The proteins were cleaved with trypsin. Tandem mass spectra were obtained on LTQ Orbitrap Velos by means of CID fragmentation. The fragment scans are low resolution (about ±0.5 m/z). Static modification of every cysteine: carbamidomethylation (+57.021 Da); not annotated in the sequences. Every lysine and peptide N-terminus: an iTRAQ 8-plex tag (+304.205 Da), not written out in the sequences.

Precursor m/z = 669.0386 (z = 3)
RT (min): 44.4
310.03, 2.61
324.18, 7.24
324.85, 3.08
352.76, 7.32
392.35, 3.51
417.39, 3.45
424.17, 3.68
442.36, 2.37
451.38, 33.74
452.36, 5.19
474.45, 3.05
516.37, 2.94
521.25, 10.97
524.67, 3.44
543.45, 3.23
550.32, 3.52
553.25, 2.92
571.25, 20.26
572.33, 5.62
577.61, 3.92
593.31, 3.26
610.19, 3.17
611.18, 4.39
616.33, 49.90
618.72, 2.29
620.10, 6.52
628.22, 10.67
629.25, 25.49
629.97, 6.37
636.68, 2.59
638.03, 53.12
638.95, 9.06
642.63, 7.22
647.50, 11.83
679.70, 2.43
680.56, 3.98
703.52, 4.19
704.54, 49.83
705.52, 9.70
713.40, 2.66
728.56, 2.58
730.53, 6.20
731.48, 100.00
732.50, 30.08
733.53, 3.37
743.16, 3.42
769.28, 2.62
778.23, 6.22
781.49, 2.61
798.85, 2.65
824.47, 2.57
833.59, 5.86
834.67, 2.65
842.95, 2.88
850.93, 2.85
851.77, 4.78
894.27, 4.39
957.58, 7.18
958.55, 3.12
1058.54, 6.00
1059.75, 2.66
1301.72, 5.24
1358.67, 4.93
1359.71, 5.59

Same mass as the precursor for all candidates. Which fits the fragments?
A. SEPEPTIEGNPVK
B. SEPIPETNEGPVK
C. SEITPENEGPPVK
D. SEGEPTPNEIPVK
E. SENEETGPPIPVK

Selected: B, SEPIPETNEGPVK. b and y ion matches: 12 for A, 20 for B, 8 for C, 8 for D and 8 for E.

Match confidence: confident
Peak assignments: 451.38 (y1) | 647.50 (y3) | 704.54 (y4) | 352.76 (y4++) | 833.59 (y5) | 474.45 (y6++) | 638.03 (y9++) | 743.16 (y11++) | 392.35 (b1) | 521.25 (b2) | 731.48 (b4) | 957.58 (b6) | 1058.54 (b7) | 1301.72 (b9) | 1358.67 (b10) | 728.56 (b11++) | 703.52 (a4) | 629.25 (y9-H2O++ or y9-NH3++) | 452.36 (y1 iso1) | 705.52 (y4 iso1) | 732.50 (b4 iso1) | 834.67 (y5 iso1) | 958.55 (b6 iso1)